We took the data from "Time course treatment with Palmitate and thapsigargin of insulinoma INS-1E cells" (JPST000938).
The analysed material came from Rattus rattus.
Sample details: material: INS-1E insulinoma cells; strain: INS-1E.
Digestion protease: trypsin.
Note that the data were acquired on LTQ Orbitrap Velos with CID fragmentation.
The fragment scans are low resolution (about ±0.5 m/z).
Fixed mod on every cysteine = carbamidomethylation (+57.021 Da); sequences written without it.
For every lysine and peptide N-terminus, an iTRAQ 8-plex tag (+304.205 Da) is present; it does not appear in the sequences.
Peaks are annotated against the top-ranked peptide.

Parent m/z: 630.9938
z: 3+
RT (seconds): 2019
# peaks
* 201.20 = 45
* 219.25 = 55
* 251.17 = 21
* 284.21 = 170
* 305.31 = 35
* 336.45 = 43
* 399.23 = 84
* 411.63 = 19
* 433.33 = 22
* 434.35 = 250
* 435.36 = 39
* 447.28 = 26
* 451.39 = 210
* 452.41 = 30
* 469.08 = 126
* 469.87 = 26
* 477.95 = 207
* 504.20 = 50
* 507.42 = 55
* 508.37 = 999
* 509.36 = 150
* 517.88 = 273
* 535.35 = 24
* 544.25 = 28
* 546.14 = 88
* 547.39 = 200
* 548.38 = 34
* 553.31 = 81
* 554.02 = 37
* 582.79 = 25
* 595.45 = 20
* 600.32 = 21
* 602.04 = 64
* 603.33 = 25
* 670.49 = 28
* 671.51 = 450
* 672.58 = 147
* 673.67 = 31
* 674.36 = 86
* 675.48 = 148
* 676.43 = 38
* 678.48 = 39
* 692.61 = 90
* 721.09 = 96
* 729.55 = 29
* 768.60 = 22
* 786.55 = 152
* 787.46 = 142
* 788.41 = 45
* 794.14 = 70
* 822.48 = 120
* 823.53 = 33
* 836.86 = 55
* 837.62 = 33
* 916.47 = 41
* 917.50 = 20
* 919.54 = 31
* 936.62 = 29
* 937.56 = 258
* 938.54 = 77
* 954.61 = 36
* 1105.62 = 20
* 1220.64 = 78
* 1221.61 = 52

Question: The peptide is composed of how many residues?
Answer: Residue count: 11.

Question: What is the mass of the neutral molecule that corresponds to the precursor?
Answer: Multiplying (m/z − 1.00728) by 3 gives a neutral mass of 1889.960 Da.

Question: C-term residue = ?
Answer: K (lysine).

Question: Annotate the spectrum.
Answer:
ion	m/z
y3 2+	336.45
y1-H2O	433.33
b1	434.35
b1 13C	435.36
y1	451.39
y1 13C	452.41
y6-H2O 2+ or b5 2+	469.08
y6 2+	477.95
y2	508.37
y2 13C	509.36
b6 2+	517.88
y7 2+	535.35
b2	547.39
b2 13C	548.38
b7 2+	553.31
y3	671.51
y3 13C	672.58
b3	675.48
b3 13C	676.43
b9 2+	692.61
b10 2+	721.09
y10 2+	729.55
y4	786.55
b4	822.48
b4 13C	823.53
b5-H2O	919.54
y6-H2O	936.62
b5	937.56
b5 13C	938.54
y6	954.61
b7	1105.62
b8	1220.64
b8 13C	1221.61

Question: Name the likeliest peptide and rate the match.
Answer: ELQM[+15.9949]DPADYGK 99%

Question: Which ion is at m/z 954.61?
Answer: m/z 954.61 is due to y6, that is, the last 6 residues (PADYGK), charge 1+.

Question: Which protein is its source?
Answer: Protein GOLM2 (Golm2, D3ZW58, Rattus norvegicus), residues 418 to 428 (shared; other genes: 1).

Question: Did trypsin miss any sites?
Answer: Missed sites: 0.

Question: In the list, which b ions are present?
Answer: b1, b2, b3, b4, b5, b6, b7, b8, b9 and b10.